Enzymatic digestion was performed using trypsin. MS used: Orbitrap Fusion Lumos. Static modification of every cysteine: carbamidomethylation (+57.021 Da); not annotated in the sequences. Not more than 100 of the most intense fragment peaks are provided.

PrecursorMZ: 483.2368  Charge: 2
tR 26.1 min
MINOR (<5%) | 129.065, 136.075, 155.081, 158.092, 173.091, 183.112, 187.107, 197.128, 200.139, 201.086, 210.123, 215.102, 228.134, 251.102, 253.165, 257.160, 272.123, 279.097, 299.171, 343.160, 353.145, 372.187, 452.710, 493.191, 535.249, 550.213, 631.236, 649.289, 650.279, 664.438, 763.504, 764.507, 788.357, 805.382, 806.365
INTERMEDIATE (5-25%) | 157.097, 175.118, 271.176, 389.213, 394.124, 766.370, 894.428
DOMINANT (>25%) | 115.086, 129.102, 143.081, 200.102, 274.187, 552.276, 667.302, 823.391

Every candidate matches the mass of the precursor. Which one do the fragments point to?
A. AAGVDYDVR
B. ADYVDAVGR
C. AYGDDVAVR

Candidate A: AAGVDYDVR. Compare the matched b and y ions: 11 for A, 2 for B and 3 for C.

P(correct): 99%
Peaks accounted for:
| m/z | ion |
|---|---|
| 115.086 | a2 |
| 129.065 | internal AG |
| 129.102 | internal GV-CO |
| 136.075 | imm Y |
| 143.081 | b2 |
| 157.097 | internal GV |
| 158.092 | y1-NH3 |
| 175.118 | y1 |
| 187.107 | internal VD-CO |
| 200.102 | b3 |
| 215.102 | internal VD |
| 228.134 | internal AGV |
| 251.102 | internal DY-CO |
| 257.160 | y2-NH3 |
| 271.176 | a4 |
| 272.123 | internal GVD |
| 274.187 | y2 |
| 279.097 | internal DY |
| 299.171 | b4 |
| 343.160 | internal AGVD |
| 372.187 | y3-NH3 |
| 389.213 | y3 |
| 394.124 | internal DYD |
| 493.191 | internal VDYD |
| 535.249 | y4-NH3 |
| 552.276 | y4 |
| 649.289 | y5-H2O |
| 650.279 | y5-NH3 |
| 667.302 | y5 |
| 766.370 | y6 |
| 805.382 | y7-H2O |
| 806.365 | y7-NH3 |
| 823.391 | y7 |
| 894.428 | y8 |